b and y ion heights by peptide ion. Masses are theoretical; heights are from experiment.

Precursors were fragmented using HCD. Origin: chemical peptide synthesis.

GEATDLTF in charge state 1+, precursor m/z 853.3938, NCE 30
187.071:629 [b2]
258.108:999 [b3]
267.134:689 [y2]
359.156:450 [b4]
474.183:579 [b5]
587.267:490 [b6]
688.315:210 [b7]

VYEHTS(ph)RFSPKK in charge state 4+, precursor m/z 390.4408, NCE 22
147.113:50 [y1]
186.634:20 [y3^2]
263.139:20 [b2]
265.124:50 [b4^2]
344.174:10 [y8^3]
372.261:30 [y3]
389.861:270 [y9^3]
432.875:150 [y10^3]
465.234:40 [y7^2]
487.229:999 [y11^3]
515.758:70 [y8^2]
584.287:80 [y9^2]
648.808:20 [y10^2]

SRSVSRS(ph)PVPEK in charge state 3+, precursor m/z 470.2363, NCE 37
147.113:609 [y1]
244.140:80 [b2]
276.155:200 [y2]
331.172:60 [b3]
337.191:549 [b6^2]
373.208:999 [y3]
420.690:330 [b7^2]
430.241:120 [b4]
472.277:30 [y4]
517.273:120 [b5]
518.750:629 [b9^2]
567.277:30 [b10^2]
631.798:100 [b11^2]
673.374:30 [b6]

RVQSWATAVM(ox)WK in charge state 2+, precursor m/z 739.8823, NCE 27
147.113:250 [y1]
333.192:999 [y2]
480.228:749 [y3]
500.272:250 [b9^2]
900.469:500 [b8]
999.537:999 [b9]
1146.572:999 [b10]

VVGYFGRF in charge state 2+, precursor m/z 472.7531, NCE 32
166.086:190 [y1]
199.144:110 [b2]
256.166:40 [b3]
379.209:60 [y3]
419.229:50 [b4]
526.277:150 [y4]
689.341:70 [y5]
746.362:999 [y6]
845.430:120 [y7]

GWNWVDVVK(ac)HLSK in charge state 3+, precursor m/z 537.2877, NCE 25
147.113:10 [y1]
234.145:30 [y2]
244.108:300 [b2]
347.229:10 [y3]
358.151:50 [b3]
377.235:20 [y6^2]
426.769:30 [y7^2]
484.288:90 [y4]
533.816:170 [y9^2]
544.230:10 [b4]
626.856:280 [y10^2]
654.393:50 [y5]
683.878:999 [y11^2]
753.462:50 [y6]
852.530:20 [y7]
967.557:100 [y8]
1066.625:80 [y9]

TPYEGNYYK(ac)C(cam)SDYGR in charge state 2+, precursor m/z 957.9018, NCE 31
175.119:100 [y1]
199.108:350 [b2]
232.140:160 [y2]
362.171:310 [b3]
395.204:769 [y3]
491.214:240 [b4]
510.231:120 [y4]
548.235:60 [b5]
597.263:240 [y5]
662.278:90 [b6]
757.293:679 [y6]
777.320:10 [y12^2]
825.341:100 [b7]
842.335:10 [b13^2]
858.852:50 [y13^2]
907.378:370 [y14^2]
927.399:719 [y7]
988.405:20 [b8]
1090.462:999 [y8]
1253.526:559 [y9]
1367.568:310 [y10]
1424.590:959 [y11]
1520.600:20 [b12]
1553.633:569 [y12]
1716.696:290 [y13]